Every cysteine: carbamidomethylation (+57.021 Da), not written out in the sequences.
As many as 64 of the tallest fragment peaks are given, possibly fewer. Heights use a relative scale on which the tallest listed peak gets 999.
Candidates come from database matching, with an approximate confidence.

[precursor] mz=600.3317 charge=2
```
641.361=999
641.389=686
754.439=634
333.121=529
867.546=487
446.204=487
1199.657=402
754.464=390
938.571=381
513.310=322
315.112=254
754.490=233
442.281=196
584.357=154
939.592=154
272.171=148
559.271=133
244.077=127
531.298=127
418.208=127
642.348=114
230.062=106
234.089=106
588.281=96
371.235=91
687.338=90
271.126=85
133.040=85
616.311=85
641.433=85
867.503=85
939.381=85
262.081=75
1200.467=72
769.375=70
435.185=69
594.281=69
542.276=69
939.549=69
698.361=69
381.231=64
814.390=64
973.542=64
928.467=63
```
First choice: CTALIGAAAVPR
Probability: 0.99
Modified residues: only the fixed ones | Molecular formula: C51H90N16O15S | Mass error: -0.3 ppm | Matched intensity: 61% | Backbone bonds with an ion: 9 of 11 | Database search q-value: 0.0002 | Stretches of unproven order: C1-T2, P11-R12
Ion assignments:
```
641.361=999 = y7
641.389=686 = n/a
754.439=634 = n/a
333.121=529 = b3
867.546=487 = y9
446.204=487 = b4
1199.657=402 = p
754.464=390 = y8
938.571=381 = y10
513.310=322 = y5
315.112=254 = b3-H2O
754.490=233 = n/a
442.281=196 = y4
584.357=154 = y6
939.592=154 = n/a
272.171=148 = y2
559.271=133 = n/a
244.077=127 = b2-H2O
531.298=127 = n/a
418.208=127 = a4
642.348=114 = n/a
230.062=106 = n/a
234.089=106 = a2
588.281=96 = n/a
371.235=91 = y3
687.338=90 = b7
271.126=85 = n/a
133.040=85 = n/a
616.311=85 = b6
641.433=85 = n/a
867.503=85 = n/a
939.381=85 = n/a
262.081=75 = b2
1200.467=72 = n/a
769.375=70 = n/a
435.185=69 = n/a
594.281=69 = n/a
542.276=69 = n/a
939.549=69 = n/a
698.361=69 = n/a
381.231=64 = n/a
814.390=64 = n/a
973.542=64 = n/a
928.467=63 = n/a
```

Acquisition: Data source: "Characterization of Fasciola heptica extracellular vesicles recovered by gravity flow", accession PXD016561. Source species: Fasciola hepatica. Experimental condition: material: extracellular vesicles from excretory-secretory products; time: adult stage, 5 h culture; extract: gravity flow dialysis isolation. The proteins were cleaved with trypsin.